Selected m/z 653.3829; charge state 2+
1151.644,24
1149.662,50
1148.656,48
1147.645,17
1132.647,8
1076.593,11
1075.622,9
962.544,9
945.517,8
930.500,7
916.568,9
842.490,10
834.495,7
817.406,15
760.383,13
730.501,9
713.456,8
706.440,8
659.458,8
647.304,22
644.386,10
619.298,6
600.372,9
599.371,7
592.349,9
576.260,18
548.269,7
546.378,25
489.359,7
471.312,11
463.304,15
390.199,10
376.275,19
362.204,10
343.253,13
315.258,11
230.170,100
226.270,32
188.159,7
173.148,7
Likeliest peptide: [TMT6plex]-C[Carbamidomethyl]GEALGLK[TMT6plex] (0.99)
Modified residues: a TMT 6/10/11-plex tag on the N-terminus, carbamidomethylation on C1 and a TMT 6/10/11-plex tag on K8
Mass error: -1.2 ppm
Share of listed intensity explained: 46%
Cleavages seen: 6 of 7
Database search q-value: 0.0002
Species: Homo sapiens
Observed mass: 1304.751 Da
Stretches of unproven order: G2-E3
Assignments: tag ion = 230.170; a1 = 362.204; y1 = 376.275; b1 = 390.199; y2 = 489.359; y3 = 546.378; a3 = 548.269; b3 = 576.260; precursor-H2O(2+) = 644.386; b4 = 647.304; y4 = 659.458; y5 = 730.501; b5 = 760.383; b6 = 817.406; y7 = 916.568; b7 = 930.500

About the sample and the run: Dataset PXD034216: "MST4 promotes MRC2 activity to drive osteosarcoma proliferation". Material from Homo sapiens was analysed. Enzyme used for proteolysis: trypsin. The measurements used Orbitrap Fusion as the mass spectrometer and HCD for fragmentation.